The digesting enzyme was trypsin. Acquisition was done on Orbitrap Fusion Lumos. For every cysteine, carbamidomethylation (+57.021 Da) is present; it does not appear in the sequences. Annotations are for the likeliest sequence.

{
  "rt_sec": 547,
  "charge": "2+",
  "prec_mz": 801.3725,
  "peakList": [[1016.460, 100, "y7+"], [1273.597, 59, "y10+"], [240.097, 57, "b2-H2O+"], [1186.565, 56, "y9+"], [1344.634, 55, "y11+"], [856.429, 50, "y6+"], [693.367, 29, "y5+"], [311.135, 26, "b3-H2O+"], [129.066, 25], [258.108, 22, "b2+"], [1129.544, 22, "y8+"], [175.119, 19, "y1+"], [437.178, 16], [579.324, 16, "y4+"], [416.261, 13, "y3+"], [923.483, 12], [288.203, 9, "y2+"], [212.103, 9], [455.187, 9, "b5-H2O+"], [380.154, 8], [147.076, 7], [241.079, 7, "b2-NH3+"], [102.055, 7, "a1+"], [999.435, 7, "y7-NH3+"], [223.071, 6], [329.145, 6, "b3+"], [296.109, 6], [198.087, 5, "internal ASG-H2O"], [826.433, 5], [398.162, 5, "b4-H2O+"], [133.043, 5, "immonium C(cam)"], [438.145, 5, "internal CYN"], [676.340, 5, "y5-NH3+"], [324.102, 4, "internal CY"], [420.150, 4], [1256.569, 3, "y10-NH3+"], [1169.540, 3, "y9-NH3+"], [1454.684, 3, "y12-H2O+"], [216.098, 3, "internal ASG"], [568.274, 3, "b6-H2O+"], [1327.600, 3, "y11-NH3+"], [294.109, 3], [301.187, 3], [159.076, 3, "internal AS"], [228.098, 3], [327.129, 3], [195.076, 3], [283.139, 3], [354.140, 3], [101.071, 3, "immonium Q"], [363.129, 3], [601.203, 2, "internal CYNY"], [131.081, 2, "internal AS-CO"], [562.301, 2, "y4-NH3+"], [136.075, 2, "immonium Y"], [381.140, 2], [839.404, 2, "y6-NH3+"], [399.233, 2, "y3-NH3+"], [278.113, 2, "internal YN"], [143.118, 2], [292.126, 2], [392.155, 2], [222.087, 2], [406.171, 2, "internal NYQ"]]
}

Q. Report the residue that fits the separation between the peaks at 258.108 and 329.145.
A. The peaks are 71.037 apart, matching alanine (A) with residue mass 71.037.

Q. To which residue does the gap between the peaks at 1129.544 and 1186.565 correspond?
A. The residue matching the gap of 57.021 is glycine (G), residue mass 57.021.

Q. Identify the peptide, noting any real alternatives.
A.
1. EQASGLCYNYQIR - almost certain, 99%

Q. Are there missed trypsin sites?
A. None present.